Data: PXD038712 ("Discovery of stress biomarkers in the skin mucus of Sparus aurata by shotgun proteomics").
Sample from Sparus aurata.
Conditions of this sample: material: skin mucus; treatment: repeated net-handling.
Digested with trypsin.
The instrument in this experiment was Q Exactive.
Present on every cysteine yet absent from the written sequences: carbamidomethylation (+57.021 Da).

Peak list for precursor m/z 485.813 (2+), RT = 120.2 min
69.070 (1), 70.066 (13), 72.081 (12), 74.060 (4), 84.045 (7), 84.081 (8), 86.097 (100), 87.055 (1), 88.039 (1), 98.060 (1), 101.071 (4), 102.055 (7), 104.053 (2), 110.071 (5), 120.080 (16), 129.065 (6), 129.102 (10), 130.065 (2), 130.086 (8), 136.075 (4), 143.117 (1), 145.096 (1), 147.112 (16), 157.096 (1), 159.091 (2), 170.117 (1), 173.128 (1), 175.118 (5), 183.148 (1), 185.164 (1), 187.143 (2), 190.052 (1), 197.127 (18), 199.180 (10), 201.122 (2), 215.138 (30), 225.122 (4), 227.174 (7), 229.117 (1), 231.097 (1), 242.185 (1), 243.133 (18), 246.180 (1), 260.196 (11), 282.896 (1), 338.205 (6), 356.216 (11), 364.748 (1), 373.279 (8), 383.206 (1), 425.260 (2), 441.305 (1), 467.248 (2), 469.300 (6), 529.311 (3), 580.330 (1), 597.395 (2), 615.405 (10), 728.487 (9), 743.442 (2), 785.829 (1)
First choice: EILEILIK
Estimated probability: 0.99
Competing matches: -
Modifications: none; Matched intensity: 70%; Bonds covered: 5 of 7; Source protein: glutamine--fructose-6-phosphate transaminase (isomerizing) (GFPT1, A0A671UHW3); Species: Sparus aurata; Observed mass: 969.611 Da
Annotated peaks: 147.112: y1 | 260.196: y2 | 373.279: y3 | 615.405: y5 | 728.487: y6 | 364.748: y6(2+) | 243.133: b2 | 356.216: b3 | 129.102: y1-18 | 130.086: y1-17 | 242.185: y2-18 | 597.395: y5-18 | 225.122: b2-18 | 338.205: b3-18 | 467.248: b4-18 | 580.330: b5-18 | 102.055: a1 | 215.138: a2 | 199.180: internal IL-28 | 227.174: internal IL | 469.300: internal ILEI | 84.045: imm. E-18 | 84.081: imm. K-17 | 86.097: imm. L/I